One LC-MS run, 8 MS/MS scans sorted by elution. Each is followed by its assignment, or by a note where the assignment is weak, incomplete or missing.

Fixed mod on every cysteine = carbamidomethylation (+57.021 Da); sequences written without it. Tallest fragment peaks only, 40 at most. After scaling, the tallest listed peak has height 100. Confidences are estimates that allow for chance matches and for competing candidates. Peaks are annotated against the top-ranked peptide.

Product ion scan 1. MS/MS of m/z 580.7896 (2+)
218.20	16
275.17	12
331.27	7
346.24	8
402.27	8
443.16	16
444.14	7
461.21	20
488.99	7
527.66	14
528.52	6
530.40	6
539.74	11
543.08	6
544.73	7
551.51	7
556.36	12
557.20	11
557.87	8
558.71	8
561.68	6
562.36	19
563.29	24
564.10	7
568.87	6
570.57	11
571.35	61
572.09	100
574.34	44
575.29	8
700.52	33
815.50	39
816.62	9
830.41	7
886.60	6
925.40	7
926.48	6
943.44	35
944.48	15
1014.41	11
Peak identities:
572.09: prec-H2O^2
574.34: b6
815.50: y8
943.44: b10 or y10
700.52: y7
461.21: b5
443.16: b5-H2O
218.20: y2 or b2
556.36: b6-H2O
275.17: b3
1014.41: b11
816.62: y8+i
346.24: b4
575.29: b6+i
402.27: y4
830.41: b9
331.27: y3
925.40: b10-H2O
886.60: y9
530.40: y5
Best hit: CGGADIGQAIAK
Confidence: 99%
Competing matches: none close
Calculated monoisotopic mass: 1159.5656 Da
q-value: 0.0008
Order not shown by the fragments: C1-G3, I10-A11

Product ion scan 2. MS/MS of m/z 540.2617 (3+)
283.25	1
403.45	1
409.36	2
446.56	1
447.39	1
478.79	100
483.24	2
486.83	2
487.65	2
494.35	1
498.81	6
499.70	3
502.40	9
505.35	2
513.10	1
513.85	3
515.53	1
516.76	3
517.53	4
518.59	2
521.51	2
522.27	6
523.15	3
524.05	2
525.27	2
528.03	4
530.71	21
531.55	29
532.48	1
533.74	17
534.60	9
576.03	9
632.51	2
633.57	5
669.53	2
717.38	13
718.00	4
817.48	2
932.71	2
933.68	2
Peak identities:
478.79: y14^3
717.38: y14^2 or y8-NH3
502.40: y15^3
576.03: y11^2
633.57: y12^2
521.51: y16^3
486.83: b10^2
Best hit: GGAPADYRPSFGGPGGR
Confidence: 70%
Competing matches: none close

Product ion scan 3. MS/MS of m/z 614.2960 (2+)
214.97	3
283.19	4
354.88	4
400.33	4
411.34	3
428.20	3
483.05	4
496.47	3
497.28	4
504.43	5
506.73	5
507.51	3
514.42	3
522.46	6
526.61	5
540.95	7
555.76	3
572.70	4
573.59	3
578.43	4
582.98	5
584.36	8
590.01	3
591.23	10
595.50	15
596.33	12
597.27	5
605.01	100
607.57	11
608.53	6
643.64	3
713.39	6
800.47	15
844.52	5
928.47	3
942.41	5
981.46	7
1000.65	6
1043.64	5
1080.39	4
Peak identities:
605.01: prec-H2O^2
800.47: y7
584.36: y5
981.46: b10
522.46: y10^2
844.52: b9
1043.64: y10
400.33: a5
283.19: b3-NH3
428.20: b5
928.47: y9
Best hit: LADGASESLHVE
Confidence: 99%
Competing matches: none close
Calculated monoisotopic mass: 1226.5779 Da
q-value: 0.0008
Order not shown by the fragments: L1-A2, G4-A5, S6-E7, S8-L9, V11-E12

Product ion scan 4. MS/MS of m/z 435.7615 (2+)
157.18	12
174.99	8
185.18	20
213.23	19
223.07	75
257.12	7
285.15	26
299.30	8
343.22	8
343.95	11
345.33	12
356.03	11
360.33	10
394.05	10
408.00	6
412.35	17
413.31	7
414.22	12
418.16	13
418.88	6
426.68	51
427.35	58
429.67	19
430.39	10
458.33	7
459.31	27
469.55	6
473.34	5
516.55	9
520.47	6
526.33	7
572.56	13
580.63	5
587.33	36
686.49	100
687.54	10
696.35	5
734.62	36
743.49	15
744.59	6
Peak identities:
686.49: y6
426.68: prec-H2O^2
459.31: y4
185.18: b2
412.35: b4
572.56: y5
157.18: a2 or y1-H2O
345.33: y3
343.95: y6^2
687.54: y6+i
299.30: b3
526.33: b5
696.35: b7
Best hit: AININGLR
Confidence: 98%
Competing matches: none close
Calculated monoisotopic mass: 869.5083 Da
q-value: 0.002
Order not shown by the fragments: A1-I2, G6-L7

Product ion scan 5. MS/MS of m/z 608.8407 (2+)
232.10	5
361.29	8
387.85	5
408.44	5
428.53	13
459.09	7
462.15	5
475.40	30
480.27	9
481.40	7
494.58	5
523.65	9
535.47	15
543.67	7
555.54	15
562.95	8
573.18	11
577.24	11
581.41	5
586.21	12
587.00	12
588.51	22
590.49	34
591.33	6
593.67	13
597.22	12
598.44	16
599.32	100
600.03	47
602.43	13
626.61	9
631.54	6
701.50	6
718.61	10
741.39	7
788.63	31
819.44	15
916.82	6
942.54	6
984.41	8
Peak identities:
599.32: prec-H2O^2
788.63: y7
475.40: y4
588.51: y5
523.65: y9^2
361.29: y3
459.09: y8^2
701.50: y6
942.54: b9
Best hit: IGEQSLINSVR at M+1
Confidence: 99%
Competing matches: none close
Calculated monoisotopic mass: 1214.6619 Da
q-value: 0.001
Order not shown by the fragments: I1-G2, V10-R11

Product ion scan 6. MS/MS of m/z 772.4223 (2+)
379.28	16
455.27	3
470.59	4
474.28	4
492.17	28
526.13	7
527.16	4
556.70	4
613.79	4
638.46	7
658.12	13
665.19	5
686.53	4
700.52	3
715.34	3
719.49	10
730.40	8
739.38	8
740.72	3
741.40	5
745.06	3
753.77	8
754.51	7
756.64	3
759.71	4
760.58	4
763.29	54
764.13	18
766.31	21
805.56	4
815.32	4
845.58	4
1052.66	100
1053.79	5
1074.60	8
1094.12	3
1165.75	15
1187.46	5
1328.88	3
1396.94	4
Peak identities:
1052.66: y10
763.29: prec-H2O^2
492.17: b4
379.28: b3
1165.75: y11
658.12: b6-H2O
1074.60: b10
739.38: y7
638.46: y6
1053.79: y10+i
665.19: y12^2
470.59: y4
474.28: b4-H2O
805.56: b7
1328.88: y12
Best hit: NTYLPSETPAPLLK
Confidence: 99%
Competing matches: none close
Calculated monoisotopic mass: 1542.8294 Da
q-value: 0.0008
Order not shown by the fragments: N1-T2, P5-E7, P9-A10, P11-K14

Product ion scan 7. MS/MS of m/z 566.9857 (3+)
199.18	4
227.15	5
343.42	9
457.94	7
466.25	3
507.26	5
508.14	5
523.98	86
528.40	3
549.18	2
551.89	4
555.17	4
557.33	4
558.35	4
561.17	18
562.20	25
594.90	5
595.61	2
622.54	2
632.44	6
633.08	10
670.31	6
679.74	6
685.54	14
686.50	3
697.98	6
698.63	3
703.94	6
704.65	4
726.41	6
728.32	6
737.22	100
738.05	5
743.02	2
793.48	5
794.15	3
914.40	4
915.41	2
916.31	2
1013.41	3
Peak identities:
737.22: y13^2
561.17: prec-H2O^3
343.42: y3-H2O
227.15: b2
793.48: y14^2
199.18: a2
557.33: b5
528.40: y9^2
Best hit: LLDQSSVTHLFPITK
Confidence: 80%
Competing matches: LLDNTSVTHLFPITK [10%]
More than one peptide fits the precursor and some of the fragments.

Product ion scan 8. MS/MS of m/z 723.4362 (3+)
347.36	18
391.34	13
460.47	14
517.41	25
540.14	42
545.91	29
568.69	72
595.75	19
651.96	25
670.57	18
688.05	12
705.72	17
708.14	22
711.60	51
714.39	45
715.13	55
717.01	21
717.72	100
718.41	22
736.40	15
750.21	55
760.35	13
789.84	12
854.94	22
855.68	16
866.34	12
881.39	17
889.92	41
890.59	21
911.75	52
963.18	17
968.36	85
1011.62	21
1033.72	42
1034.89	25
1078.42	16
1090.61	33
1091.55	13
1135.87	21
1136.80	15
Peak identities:
968.36: b19^2
568.69: b12^2
750.21: y14^2
911.75: b18^2
1033.72: y9
540.14: b11^2
1090.61: y10
545.91: y10^2
517.41: y9^2
1034.89: y9+i
651.96: y12^2
708.14: b15-H2O^2
1135.87: b12
717.01: b15^2
1011.62: b20^2
595.75: y11^2
670.57: b7
347.36: y3
736.40: y6
1136.80: b12+i
460.47: y4
1091.55: y10+i
789.84: b16-H2O^2
Best hit: ALGVDTIPVLVGPVTYLLLSK
Confidence: 90%
Competing matches: none close
Calculated monoisotopic mass: 2167.2868 Da
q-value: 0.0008
Order not shown by the fragments: A1-I7, P8-V9, P13-T15, Y16-L17

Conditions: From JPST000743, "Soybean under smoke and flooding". The study asks how plant-derived smoke affects early growth of soybean and its tolerance to flooding. Soybean seedlings were treated with 2000 ppm plant-derived smoke or left untreated, with or without flooding stress, and roots including hypocotyl were analysed by gel-free/label-free proteomics and metabolomics. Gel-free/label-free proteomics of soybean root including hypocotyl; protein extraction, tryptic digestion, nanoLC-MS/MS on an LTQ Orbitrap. Experimental condition: organism: Glycine max. Proteolytic enzyme: trypsin. MS instrument: LTQ Orbitrap. Fragment m/z values are accurate only to about 0.5.